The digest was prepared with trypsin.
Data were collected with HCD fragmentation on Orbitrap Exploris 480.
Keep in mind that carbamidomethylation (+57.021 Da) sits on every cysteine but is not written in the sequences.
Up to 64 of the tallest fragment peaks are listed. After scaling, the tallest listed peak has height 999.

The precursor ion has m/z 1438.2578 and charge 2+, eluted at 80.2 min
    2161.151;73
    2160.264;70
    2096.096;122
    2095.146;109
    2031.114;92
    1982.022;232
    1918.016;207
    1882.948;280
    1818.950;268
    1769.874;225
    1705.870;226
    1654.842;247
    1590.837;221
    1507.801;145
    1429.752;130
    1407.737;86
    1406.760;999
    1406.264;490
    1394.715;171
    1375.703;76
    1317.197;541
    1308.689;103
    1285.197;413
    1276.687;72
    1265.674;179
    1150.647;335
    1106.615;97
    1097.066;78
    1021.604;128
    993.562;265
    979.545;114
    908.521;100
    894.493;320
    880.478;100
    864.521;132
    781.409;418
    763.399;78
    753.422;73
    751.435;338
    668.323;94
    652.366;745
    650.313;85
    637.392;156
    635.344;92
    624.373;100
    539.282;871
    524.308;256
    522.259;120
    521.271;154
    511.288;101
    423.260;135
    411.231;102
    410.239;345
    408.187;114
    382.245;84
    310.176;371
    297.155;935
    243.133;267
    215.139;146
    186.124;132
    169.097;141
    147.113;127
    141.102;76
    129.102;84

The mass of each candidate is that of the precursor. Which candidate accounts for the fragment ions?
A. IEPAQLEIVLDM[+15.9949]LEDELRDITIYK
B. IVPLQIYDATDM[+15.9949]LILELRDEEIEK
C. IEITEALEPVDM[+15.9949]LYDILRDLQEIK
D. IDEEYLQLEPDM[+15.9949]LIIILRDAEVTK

A, peptide IEPAQLEIVLDM[+15.9949]LEDELRDITIYK. A count of matched b and y ions gives 22 for A, 1 for B, 3 for C and 1 for D.

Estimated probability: 0.99
Identified fragments: 129.10 = y_1-18, 141.10 = int(PA-28), 147.11 = y_1, 169.10 = int(PA), 215.14 = a_2, 243.13 = b_2, 297.16 = int(PAQ), 310.18 = y_2, 410.24 = int(PAQL), 423.26 = y_3, 511.29 = a_5, 521.27 = b_5-18, 522.26 = b_5-17, 524.31 = y_4, 539.28 = b_5, 624.37 = a_6, 635.34 = b_6-17, 637.39 = y_5, 652.37 = b_6, 763.40 = b_7-18, 781.41 = b_7, 894.49 = b_8, 908.52 = y_7, 993.56 = b_9, 1021.60 = y_8, 1150.65 = y_9, 1265.67 = y_10, 1285.20 = y_22-64^2+, 1308.69 = y_22-17^2+, 1317.20 = y_22^2+, 1394.72 = y_11, 1406.26 = prec-64^2+, 1406.76 = prec-64^2+ 13C, 1429.75 = prec-17^2+, 1507.80 = y_12, 1590.84 = y_13-64, 1654.84 = y_13, 1705.87 = y_14-64, 1769.87 = y_14, 1818.95 = y_15-64, 1882.95 = y_15, 1918.02 = y_16-64, 1982.02 = y_16, 2031.11 = y_17-64